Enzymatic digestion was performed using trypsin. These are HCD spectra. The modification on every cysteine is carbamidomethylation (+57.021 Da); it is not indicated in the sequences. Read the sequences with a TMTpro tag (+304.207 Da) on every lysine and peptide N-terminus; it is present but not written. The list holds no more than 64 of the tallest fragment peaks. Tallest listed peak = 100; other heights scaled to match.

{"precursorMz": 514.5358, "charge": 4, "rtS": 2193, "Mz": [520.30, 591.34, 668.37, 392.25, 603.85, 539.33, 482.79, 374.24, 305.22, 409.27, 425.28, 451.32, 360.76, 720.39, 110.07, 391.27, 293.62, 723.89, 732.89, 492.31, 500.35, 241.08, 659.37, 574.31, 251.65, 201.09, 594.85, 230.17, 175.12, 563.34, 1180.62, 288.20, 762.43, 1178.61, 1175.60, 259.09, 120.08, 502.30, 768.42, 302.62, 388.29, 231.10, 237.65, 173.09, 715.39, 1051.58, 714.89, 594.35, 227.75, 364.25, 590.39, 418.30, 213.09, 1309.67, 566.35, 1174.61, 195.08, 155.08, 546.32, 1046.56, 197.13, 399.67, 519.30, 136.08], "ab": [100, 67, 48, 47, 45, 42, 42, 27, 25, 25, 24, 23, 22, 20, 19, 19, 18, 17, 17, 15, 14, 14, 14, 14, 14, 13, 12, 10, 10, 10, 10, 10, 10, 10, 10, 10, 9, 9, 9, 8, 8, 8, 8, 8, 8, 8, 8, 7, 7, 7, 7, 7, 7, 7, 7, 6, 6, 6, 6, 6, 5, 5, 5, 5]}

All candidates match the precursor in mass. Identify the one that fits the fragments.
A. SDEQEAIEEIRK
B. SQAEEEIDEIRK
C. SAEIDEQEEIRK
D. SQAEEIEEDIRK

Pick B, SQAEEEIDEIRK.

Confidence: 99%
Marked peaks:
- 451.32: y1 +K
- 360.76: y3++ +IR
- 425.28: y4++ +E
- 482.79: y5++ +D
- 539.33: y6++ +I
- 603.85: y7++ +E
- 668.37: y8++ +E
- 732.89: y9++ +E
- 768.42: y10++ +A
- 392.25: b1 +S
- 520.30: b2 +Q
- 591.34: b3 +A
- 720.39: b4 +E
- 590.39: y2-NH3
- 594.85: y7-H2O++
- 659.37: y8-H2O++
- 723.89: y9-H2O++
- 502.30: b2-H2O
- 574.31: b3-NH3
- 364.25: a1
- 492.31: a2
- 563.34: a3
- 173.09: int(AE-CO)
- 201.09: int(AE)
- 231.10: int(EE-CO)
- 241.08: int(EE-H2O)
- 259.09: int(EE)
- 305.22: intact tag